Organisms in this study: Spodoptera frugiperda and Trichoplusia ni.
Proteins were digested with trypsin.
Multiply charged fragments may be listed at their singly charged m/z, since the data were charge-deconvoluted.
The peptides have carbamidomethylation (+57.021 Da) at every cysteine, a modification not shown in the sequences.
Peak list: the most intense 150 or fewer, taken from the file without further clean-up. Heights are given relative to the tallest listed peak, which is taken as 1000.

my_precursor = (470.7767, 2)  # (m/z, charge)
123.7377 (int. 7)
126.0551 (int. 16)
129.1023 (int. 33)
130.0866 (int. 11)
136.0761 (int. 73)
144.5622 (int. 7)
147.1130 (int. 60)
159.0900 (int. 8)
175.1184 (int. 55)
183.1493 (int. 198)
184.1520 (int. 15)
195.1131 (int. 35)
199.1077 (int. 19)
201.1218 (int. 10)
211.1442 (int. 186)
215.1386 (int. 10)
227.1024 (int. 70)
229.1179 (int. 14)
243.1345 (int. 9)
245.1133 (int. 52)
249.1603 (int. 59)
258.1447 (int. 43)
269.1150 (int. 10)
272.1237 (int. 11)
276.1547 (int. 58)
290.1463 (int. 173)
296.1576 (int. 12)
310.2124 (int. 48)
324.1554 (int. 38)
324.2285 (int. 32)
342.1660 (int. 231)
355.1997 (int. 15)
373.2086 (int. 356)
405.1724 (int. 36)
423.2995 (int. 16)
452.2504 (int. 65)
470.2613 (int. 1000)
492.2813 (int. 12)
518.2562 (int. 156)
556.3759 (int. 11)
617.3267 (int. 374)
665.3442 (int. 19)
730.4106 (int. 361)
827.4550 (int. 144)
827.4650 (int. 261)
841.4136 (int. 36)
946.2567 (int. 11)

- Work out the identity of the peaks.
  617.33 y5; 730.41 y6; 827.47 y7; 183.15 a2; 211.14 b2; 290.15 y2; 518.26 y4; 175.12 y1; 310.21 internal PLV; 405.17 y3; 324.23 b3; 423.30 b4; 184.15 a2 isotope; 229.12 internal LD; 201.12 internal LD-CO

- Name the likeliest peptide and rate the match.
  LPLVLDDR - near certain, 99%

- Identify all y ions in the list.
  y1, y2, y3, y4, y5, y6 and y7.

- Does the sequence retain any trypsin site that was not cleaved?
  The peptide contains none.

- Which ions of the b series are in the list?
  b2, b3 and b4.